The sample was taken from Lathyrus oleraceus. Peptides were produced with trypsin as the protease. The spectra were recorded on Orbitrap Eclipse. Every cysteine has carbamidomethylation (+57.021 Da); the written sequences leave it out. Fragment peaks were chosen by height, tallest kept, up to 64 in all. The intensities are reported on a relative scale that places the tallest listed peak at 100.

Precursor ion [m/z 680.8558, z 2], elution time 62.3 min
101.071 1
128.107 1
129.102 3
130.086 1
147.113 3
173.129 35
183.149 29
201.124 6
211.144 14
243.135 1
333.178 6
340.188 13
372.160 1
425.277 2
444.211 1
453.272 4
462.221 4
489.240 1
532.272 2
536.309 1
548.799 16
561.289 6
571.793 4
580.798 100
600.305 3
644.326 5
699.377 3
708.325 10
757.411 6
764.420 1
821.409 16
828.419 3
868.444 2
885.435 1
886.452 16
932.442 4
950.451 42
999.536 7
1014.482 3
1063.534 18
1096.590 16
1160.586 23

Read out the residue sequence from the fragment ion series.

At charge 2+, a precursor m/z of 680.8558 gives a neutral mass of 1359.697 Da.

Here is the y series, read from the C-terminus and starting from water plus a proton (19.018):
y1 147.113: +128.095 = K
y? 333.178: +186.065 = maybe W, or A + D, or E + G; order not shown
y? 462.221: +129.043 = E
y? 561.289: +99.068 = V
y? 708.325: +147.036 = M(+15.99)
y? 821.409: +113.084 = L/I
y? 950.451: +129.042 = E
y? 1063.534: +113.083 = L/I
y? 1160.586: +97.052 = P
How far from the last y ion to MH+? 200.12 = maybe L/I + S, or T + V; order not shown

So far the sequence reads [200.12]PLELM[Oxidation]VE[186.065]K, with masses in place of the unread parts. Read L as L or I.

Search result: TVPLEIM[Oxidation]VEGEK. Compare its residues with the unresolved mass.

- TV: calculated 200.116, observed 200.12
- GE: calculated 186.064, observed 186.065
Whole peptide: calculated 1359.696 Da, measured 1359.697.

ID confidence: 0.99
Peak labels: 129.102 -> y1-H2O, 130.086 -> y1-NH3, 147.113 -> y1, 173.129 -> a2, 183.149 -> internal-PL-CO, 201.124 -> b2, 211.144 -> internal-PL, 243.135 -> internal-LE, 333.178 -> y3, 340.188 -> internal-PLE, 444.211 -> y4-H2O, 453.272 -> internal-PLEI, 462.221 -> y4, 489.240 -> internal-EIM[Oxidation]V, 532.272 -> y9++, 548.799 -> y10-CH4SO++, 561.289 -> y5, 571.793 -> y10-H2O++, 580.798 -> y10++, 600.305 -> internal-PLEIM[Oxidation], 644.326 -> y6-CH4SO, 699.377 -> internal-PLEIM[Oxidation]V, 708.325 -> y6, 757.411 -> y7-CH4SO, 821.409 -> y7, 886.452 -> y8-CH4SO, 932.442 -> y8-H2O, 950.451 -> y8, 999.536 -> y9-CH4SO, 1063.534 -> y9, 1096.590 -> y10-CH4SO, 1160.586 -> y10